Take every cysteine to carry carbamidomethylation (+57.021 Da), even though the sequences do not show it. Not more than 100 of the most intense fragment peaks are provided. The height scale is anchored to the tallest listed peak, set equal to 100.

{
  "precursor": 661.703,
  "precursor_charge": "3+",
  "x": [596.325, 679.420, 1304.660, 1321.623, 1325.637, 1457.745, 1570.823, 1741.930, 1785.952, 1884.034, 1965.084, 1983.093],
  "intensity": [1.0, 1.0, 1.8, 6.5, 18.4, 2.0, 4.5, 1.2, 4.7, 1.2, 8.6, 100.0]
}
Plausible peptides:
#1 VVK[+86.0368]LFHNNHEVAHKPK	0.35
#2 something unlisted	0.65
Neutral mass: 1982.087 Da
Matched peaks: y6 at 679.420, b10 at 1304.660, y12 at 1457.745, y13 at 1570.823, y15 at 1884.034, p at 1983.093

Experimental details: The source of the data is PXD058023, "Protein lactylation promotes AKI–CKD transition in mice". The sample was sourced from Mus musculus. Conditions of this sample: material: kidney. The enzyme used for digestion was trypsin. Analysis was carried out on timsTOF Pro. Multiply charged fragments may be listed at their singly charged m/z, since the data were charge-deconvoluted.